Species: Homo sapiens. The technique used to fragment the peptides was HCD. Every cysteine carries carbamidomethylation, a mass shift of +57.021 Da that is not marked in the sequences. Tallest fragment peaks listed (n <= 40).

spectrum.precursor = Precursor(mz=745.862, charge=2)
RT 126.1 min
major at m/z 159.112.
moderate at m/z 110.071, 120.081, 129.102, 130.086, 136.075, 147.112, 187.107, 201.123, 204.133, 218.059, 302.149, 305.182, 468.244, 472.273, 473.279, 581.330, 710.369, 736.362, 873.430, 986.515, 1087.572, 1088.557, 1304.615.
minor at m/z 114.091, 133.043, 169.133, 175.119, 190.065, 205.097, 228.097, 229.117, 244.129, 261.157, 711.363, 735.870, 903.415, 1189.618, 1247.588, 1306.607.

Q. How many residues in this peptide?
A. Number of residues: 13.

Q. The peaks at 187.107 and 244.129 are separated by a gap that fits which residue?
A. The gap equals 57.022 and corresponds to glycine (G), which has a residue mass of 57.021.

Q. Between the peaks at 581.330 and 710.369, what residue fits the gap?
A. The gap is 129.039, which matches glutamate (E), residue mass 129.043.

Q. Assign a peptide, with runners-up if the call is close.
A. SVGCTLYELYTGK
Confidence: very high

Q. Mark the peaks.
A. y1-H2O+ 129.102, y1-NH3+ 130.086, Imm-C(cam) 133.043, Imm-Y 136.075, y1+ 147.112, a2+ 159.112, b2+ 187.107, int GC-CO 190.065, y2+ 204.133, int GC 218.059, b3+ 244.129, y3+ 305.182, y4+ 468.244, y5+ 581.330, y6+ 710.369, y7+ 873.430, y8+ 986.515, y9+ 1087.572, y10+ 1247.588, y11+ 1304.615